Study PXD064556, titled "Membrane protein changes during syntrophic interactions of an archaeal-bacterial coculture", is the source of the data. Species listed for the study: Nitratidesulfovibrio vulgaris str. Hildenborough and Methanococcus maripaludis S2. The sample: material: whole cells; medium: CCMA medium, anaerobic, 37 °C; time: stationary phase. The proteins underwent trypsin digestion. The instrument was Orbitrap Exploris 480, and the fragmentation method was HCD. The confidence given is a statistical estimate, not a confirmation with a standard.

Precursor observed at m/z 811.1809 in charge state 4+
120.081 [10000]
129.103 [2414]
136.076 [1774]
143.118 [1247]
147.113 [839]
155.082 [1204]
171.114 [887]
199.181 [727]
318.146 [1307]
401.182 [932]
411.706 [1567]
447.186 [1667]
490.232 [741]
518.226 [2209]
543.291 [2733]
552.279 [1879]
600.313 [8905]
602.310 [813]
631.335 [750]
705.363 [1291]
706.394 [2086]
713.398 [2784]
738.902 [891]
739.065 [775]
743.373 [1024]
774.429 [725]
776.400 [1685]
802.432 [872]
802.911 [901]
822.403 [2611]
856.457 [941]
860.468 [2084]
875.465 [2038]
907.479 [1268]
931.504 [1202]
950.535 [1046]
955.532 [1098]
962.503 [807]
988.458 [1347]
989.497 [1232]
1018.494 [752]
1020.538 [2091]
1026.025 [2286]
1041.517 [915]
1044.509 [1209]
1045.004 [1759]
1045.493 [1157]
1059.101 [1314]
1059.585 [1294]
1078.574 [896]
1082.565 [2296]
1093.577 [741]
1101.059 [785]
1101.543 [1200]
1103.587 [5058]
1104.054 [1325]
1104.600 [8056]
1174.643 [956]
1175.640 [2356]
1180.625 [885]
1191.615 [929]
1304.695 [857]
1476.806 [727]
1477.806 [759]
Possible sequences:
1) KFDTNVAVNNVSFSVNKGEIFAFLGPNGAGK [probable]
Formula: C147H225N39O44
Precursor mass error: +11.6 ppm
Explained intensity: 47%
Protein match: ABC transporter ATP binding protein family member (MMP0167, Q6M0V1)
Measured neutral mass: 3240.694 Da
Order not shown by the fragments: K1-V6, S12-E19, P26-G30
Peak assignments: 120.081 -> imm F | 600.313 -> y7 | 713.398 -> y8 | 543.291 -> y6 | 129.103 -> y1-H2O | 1082.565 -> b20++ | 1026.025 -> b19++ | 1020.538 -> y20++ | 860.468 -> y9 | 875.465 -> b8 | 552.279 -> b10++ | 776.400 -> b7 | 705.363 -> b6 | 143.118 -> int. VA-CO | 989.497 -> b9 | 155.082 -> int. GP | 931.504 -> y10 | 1174.643 -> y12-NH3 | 1191.615 -> b22++ | 802.911 -> b15-H2O++ | 1078.574 -> y11 | 171.114 -> int. VA | 147.113 -> y1